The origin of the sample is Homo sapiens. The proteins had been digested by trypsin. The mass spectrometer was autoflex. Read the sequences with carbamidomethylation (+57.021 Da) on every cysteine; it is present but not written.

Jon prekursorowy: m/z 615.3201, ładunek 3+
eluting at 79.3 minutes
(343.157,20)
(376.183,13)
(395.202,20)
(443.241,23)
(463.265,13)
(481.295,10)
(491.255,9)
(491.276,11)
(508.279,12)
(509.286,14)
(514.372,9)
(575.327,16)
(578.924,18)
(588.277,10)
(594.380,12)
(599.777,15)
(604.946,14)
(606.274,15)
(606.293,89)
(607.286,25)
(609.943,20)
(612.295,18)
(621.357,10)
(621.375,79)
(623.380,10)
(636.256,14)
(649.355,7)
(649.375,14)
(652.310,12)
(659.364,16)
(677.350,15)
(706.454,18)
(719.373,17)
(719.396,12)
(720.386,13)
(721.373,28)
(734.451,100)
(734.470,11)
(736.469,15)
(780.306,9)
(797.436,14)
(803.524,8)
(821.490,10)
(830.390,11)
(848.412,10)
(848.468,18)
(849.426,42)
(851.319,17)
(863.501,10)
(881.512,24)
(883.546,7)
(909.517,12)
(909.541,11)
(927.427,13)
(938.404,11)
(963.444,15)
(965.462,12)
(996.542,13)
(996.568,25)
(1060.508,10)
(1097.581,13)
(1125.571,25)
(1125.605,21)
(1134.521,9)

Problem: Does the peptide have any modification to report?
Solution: No reportable modification.

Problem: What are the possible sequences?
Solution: SGLHIIIFDEIDAICK, high

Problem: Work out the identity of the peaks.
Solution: y4+ (491.255), y5+ (606.293), y6+ (719.373), y7+ (848.412), y8+ (963.444), y10++ (612.295), b4+ (395.202), b5+ (508.279), b6+ (621.375), b7+ (734.451), b8+ (881.512), b9+ (996.542), b10+ (1125.605), b12++ (677.350), b15++ (849.426), y5-H2O+ (588.277), y7-H2O+ (830.390), b8-H2O+ (863.501), a7+ (706.454), internal IFD (376.183)

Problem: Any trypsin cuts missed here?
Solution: Missed cleavages: none.